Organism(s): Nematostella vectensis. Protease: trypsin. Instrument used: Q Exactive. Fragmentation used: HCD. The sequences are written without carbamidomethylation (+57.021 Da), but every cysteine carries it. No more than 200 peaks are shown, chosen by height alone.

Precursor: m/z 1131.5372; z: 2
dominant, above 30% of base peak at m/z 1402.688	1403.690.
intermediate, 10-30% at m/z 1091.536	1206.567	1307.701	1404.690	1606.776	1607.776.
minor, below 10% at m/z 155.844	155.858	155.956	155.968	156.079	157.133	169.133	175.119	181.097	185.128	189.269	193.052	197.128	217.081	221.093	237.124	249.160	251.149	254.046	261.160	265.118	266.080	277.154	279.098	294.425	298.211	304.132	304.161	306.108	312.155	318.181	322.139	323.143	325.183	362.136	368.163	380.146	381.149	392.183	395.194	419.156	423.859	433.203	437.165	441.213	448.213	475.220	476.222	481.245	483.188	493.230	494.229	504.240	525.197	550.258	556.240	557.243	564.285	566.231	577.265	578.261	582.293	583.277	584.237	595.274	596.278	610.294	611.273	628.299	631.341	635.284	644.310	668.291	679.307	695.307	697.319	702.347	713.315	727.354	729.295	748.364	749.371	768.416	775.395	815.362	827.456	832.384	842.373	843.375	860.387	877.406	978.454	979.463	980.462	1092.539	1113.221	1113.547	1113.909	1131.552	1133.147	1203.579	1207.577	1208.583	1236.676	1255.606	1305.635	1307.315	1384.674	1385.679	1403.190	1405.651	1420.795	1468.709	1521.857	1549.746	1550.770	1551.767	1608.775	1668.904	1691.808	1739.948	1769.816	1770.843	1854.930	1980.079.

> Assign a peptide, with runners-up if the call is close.
- LYDTYGFPVDLTELMAEER (99%)

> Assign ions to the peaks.
169.133 is int. PV-CO; 175.119 is y1; 197.128 is int. PV; 217.081 is int. DT; 221.093 is int. YG; 237.124 is int. TY-CO; 249.160 is a2; 265.118 is int. TY; 277.154 is b2; 279.098 is int. YD; 304.161 is y2; 312.155 is int. PVD; 322.139 is int. TYG; 323.143 is int. TYG+i; 362.136 is int. YDT-H2O; 368.163 is int. YGF; 380.146 is int. YDT; 381.149 is int. YDT+i; 392.183 is b3; 433.203 is y3; 437.165 is int. DTYG; 475.220 is b4-H2O; 476.222 is b4-H2O+i; 493.230 is b4; 494.229 is b4+i; 504.240 is y4; 595.274 is y10-NH3(2+); 635.284 is y5; 644.310 is y11-H2O(2+); 695.307 is b6-H2O; 713.315 is b6; 748.364 is y6; 749.371 is y6+i; 832.384 is a7; 842.373 is b7-H2O; 843.375 is b7-H2O+i; 860.387 is b7; 877.406 is y7; 978.454 is y8; 979.463 is y8+i; 980.462 is y8+2i; 1091.536 is y9; 1092.539 is y9+i; 1206.567 is y10; 1207.577 is y10+i; 1208.583 is y10+2i; 1305.635 is y11; 1384.674 is y12-H2O; 1385.679 is b12; 1402.688 is y12; 1403.690 is y12+i; 1404.690 is y12+2i; 1549.746 is y13; 1606.776 is y14; 1607.776 is y14+i; 1608.775 is y14+2i; 1769.816 is y15

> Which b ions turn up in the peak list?
b2, b3, b4, b6, b7 and b12.